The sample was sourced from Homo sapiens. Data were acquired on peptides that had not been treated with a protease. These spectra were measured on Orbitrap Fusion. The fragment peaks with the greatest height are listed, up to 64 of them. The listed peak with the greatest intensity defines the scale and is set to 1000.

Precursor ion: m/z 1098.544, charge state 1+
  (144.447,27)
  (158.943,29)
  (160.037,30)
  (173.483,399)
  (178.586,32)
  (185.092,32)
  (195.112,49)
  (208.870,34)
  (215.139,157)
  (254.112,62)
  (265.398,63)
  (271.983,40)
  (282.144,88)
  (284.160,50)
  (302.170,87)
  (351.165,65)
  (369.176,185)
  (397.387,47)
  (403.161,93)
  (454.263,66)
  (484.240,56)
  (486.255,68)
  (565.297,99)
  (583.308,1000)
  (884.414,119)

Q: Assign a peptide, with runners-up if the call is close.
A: ITWDPPSSPV [very strong, 99%]

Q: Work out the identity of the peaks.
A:
185.092 → internal PS
195.112 → internal PP
215.139 → b2+
282.144 → internal PPS
284.160 → y3-H2O+
302.170 → y3+
369.176 → internal PPSS
403.161 → internal TWD
486.255 → y5+
565.297 → y6-H2O+
583.308 → y6+
884.414 → b8+

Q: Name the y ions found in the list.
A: y3, y5 and y6.